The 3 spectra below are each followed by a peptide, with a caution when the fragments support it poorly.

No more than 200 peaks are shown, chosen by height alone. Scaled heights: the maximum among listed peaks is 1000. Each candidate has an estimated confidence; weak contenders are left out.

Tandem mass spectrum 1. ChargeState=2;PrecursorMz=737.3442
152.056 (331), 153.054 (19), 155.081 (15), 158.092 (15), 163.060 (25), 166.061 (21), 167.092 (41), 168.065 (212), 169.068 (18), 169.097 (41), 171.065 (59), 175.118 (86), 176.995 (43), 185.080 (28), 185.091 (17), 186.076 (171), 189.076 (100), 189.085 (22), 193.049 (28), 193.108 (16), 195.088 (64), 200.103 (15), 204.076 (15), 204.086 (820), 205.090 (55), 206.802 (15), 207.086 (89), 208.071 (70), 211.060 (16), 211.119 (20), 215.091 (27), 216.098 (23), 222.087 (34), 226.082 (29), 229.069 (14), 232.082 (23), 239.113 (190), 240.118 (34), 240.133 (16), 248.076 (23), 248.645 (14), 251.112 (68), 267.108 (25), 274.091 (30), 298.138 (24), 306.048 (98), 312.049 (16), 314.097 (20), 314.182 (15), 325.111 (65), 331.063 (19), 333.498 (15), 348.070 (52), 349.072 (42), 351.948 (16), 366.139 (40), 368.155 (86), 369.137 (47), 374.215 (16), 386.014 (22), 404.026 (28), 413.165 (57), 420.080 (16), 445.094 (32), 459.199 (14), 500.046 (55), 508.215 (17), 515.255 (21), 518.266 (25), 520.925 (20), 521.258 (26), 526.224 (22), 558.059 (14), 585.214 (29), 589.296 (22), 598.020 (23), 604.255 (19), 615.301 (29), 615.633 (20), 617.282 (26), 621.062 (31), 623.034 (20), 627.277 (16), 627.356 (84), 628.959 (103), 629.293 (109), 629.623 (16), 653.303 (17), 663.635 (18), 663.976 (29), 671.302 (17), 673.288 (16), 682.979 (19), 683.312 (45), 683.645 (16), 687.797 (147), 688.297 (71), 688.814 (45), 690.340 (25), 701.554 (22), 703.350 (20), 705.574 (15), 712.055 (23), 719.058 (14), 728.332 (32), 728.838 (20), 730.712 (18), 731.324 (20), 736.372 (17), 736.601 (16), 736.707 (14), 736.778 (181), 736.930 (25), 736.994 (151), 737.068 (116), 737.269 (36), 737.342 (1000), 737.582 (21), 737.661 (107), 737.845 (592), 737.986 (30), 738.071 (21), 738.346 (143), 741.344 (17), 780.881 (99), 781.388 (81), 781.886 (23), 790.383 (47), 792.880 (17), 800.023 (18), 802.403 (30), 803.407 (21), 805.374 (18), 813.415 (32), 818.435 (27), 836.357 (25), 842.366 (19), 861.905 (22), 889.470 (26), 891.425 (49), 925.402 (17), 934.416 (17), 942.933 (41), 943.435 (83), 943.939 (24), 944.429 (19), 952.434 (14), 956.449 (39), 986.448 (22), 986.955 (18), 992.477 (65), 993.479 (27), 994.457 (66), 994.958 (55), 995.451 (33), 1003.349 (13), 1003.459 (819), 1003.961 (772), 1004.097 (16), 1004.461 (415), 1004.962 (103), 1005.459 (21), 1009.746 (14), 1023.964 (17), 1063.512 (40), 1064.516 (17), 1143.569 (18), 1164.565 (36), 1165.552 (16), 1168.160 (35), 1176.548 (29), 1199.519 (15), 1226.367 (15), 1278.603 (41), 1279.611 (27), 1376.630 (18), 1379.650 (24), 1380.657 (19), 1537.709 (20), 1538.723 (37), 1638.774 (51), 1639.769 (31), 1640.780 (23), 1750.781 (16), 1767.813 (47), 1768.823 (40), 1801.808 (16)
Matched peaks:
ion	m/z
b2	169.097
b3	298.138
b4	413.165
b6	585.214
y5	589.296
y12++	653.303
y13++	688.814
y6	690.340
precursor-H2O++	728.332
precursor-H2O++ 13C	728.838
precursor++	737.342
precursor++ 13C	737.845
precursor++ 13C2	738.346
y7	818.435
y8	889.470
y11	1176.548
b12	1199.519
y13	1376.630
Call: PAEDGDAKTDQAQK (likely, 75%)

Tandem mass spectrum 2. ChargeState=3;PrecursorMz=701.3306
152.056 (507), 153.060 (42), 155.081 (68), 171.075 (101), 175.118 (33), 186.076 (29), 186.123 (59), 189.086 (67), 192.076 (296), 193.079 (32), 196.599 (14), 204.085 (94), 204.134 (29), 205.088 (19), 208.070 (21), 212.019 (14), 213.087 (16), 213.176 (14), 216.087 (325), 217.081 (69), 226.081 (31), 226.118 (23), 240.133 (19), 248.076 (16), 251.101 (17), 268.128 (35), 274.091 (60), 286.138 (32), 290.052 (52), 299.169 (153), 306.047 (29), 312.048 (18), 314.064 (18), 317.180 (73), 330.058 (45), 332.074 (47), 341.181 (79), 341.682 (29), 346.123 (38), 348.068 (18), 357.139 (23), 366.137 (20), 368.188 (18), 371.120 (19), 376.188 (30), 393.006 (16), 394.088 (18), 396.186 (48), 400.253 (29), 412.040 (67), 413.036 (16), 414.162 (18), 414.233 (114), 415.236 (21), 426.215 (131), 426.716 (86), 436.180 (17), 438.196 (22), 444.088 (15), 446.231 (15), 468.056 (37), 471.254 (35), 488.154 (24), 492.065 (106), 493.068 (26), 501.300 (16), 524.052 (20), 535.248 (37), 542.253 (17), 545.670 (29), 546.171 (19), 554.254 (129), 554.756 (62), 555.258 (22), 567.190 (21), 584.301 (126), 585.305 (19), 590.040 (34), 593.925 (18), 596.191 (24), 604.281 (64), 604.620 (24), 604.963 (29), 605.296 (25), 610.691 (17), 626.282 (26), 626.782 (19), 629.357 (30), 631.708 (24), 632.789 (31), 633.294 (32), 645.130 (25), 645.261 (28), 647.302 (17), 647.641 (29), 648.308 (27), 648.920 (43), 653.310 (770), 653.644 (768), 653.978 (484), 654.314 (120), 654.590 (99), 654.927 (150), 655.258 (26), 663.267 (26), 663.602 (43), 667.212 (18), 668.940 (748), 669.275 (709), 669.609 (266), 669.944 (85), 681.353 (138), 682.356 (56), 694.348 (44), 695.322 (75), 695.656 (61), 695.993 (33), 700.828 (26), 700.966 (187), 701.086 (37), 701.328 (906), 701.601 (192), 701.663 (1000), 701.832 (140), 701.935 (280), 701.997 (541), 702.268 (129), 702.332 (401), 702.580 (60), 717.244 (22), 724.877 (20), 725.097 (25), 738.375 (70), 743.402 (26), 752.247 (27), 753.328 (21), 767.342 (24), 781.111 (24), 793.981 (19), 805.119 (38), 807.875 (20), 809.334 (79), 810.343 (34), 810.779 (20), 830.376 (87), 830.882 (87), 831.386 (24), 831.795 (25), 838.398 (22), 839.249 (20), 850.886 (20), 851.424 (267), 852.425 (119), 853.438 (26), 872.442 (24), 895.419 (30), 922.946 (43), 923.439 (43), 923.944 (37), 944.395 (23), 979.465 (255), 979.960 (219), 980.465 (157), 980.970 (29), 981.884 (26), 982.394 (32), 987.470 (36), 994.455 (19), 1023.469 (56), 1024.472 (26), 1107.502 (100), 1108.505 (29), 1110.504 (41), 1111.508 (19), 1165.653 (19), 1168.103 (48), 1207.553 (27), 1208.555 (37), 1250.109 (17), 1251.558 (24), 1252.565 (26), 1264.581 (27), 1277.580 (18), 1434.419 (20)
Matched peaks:
ion	m/z
y2-H2O	186.123
y2	204.134
internal P[Oxidation]GP	268.128
y3-H2O	299.169
y3	317.180
y7++	341.181
y7++ 13C	341.682
internal PSGD	357.139
internal P[Oxidation]GPQ	396.186
y4	414.233
y4 13C	415.236
y9++	426.215
y9++ 13C	426.716
internal P[Oxidation]GPP[Oxidation]G	438.196
y5	471.254
internal P[Oxidation]GPP[Oxidation]GP	535.248
y6	584.301
y6 13C	585.305
y13++	604.281
b14++	626.282
b14++ 13C	626.782
y14++	632.789
y14++ 13C	633.294
y21+++	653.310
y21+++ 13C	653.644
y21+++ 13C2	653.978
y21+++ 13C3	654.314
y7	681.353
y7 13C	682.356
precursor-H2O+++	695.322
precursor-H2O+++ 13C	695.656
precursor-H2O+++ 13C2	695.993
precursor+++	701.328
precursor+++ 13C	701.663
precursor+++ 13C2	701.997
precursor+++ 13C3	702.332
y8	738.375
y18++	830.376
y18++ 13C	830.882
y18++ 13C2	831.386
b9	838.398
y9	851.424
y9 13C	852.425
b10	895.419
y20++	922.946
y21++	979.465
y21++ 13C	979.960
y21++ 13C2	980.465
y21++ 13C3	980.970
y11	1023.469
y11 13C	1024.472
y12	1110.504
y12 13C	1111.508
y13	1207.553
y13 13C	1208.555
b14	1251.558
b14 13C	1252.565
y14	1264.581
Call: GSP[Oxidation]GKP[Oxidation]GPQGPSGDP[Oxidation]GPP[Oxidation]GPP[Oxidation]GK (likely, 70%) or GSP[Oxidation]GKPGP[Oxidation]QGPSGDP[Oxidation]GPP[Oxidation]GPP[Oxidation]GK (unlikely, 5%)
Too few site-determining ions to place the modification firmly.

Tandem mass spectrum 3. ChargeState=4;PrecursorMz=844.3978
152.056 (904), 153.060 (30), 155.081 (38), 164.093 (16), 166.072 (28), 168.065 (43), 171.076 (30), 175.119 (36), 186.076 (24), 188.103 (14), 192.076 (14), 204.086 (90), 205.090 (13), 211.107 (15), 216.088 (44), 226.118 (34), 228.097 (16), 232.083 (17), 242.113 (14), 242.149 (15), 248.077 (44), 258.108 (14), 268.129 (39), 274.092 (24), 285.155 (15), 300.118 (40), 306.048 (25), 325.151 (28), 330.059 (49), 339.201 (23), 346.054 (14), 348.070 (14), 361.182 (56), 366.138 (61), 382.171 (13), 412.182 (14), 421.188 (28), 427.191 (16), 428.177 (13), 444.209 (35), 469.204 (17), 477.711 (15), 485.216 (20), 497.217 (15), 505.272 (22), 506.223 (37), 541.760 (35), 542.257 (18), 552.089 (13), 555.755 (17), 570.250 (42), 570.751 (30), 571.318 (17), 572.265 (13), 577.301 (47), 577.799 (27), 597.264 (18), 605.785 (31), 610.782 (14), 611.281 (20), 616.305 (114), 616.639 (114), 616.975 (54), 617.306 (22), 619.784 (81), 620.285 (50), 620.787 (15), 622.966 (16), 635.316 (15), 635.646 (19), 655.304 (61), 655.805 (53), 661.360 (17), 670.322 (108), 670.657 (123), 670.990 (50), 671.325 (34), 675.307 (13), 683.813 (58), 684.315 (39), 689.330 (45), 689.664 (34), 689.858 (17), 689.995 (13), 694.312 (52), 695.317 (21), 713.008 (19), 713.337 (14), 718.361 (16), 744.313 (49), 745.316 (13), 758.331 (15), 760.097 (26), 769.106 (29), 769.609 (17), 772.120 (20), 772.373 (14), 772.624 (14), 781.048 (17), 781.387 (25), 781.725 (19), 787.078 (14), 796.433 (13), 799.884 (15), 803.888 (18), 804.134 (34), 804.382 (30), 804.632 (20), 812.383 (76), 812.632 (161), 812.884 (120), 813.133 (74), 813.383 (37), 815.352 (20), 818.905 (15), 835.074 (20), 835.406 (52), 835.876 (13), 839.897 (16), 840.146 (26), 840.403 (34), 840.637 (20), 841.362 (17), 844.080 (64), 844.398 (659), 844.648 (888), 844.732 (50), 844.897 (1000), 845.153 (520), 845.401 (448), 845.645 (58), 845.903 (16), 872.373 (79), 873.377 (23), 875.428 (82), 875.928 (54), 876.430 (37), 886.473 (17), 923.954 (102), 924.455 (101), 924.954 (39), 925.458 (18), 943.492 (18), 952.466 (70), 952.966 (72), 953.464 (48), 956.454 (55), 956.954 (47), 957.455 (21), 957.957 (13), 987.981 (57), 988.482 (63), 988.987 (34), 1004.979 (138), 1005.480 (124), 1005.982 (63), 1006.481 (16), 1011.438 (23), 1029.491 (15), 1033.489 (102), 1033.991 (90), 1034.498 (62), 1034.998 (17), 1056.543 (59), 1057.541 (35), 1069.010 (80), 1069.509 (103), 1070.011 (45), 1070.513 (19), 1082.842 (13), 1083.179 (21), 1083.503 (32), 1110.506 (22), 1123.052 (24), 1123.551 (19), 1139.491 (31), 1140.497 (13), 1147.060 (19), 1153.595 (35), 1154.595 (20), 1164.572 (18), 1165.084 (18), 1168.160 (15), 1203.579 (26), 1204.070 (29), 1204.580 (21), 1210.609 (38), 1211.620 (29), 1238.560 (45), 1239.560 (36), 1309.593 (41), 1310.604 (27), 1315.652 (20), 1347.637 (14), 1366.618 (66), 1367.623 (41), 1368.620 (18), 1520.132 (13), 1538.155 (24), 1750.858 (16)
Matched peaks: none
Call: not identified

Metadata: Proteolysis was carried out with trypsin. Precursors were fragmented using HCD.